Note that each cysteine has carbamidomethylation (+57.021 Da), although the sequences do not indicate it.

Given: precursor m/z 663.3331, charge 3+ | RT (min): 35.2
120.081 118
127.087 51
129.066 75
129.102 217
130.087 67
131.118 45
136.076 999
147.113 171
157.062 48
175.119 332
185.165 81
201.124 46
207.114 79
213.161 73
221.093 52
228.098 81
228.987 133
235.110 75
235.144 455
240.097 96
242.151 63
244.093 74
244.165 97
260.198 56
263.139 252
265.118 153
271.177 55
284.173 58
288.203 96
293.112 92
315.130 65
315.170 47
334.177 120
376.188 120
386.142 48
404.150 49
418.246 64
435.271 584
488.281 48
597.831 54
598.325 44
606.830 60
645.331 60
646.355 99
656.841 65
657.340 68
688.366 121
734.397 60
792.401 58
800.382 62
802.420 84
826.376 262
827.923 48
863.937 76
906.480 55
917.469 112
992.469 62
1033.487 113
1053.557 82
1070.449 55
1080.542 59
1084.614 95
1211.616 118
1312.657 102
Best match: VYAAGDVTGTFTAHEAIHK
ID confidence: 99%
Chemical formula: C89H134N24O28
Explained intensity: 43%
Backbone bonds with an ion: 10 of 18
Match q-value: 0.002
Peptide ends: one end was not made by the enzyme
Annotated peaks:
136.08	Y immonium
235.14	a2
263.14	b2
129.10	y1-H2O
147.11	y1
334.18	b3
120.08	F immonium
1211.62	y11
1312.66	y12
1053.56	y9
244.09	internal AGD
657.34	precursor-H2O^3+
130.09	y1-NH3
656.84	y12^2+
315.13	internal AAGD
734.40	y6
284.17	y2
792.40	y15^2+
906.48	y8
827.92	y16^2+

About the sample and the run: The sample: organism: Metallosphaera javensis and Candidatus Micrarchaeota ARM-1; material: whole cells; treatment: co-culture with symbiont ARM-1. The proteins underwent trypsin digestion. The spectra come from Orbitrap Exploris 480, and fragmentation was by HCD.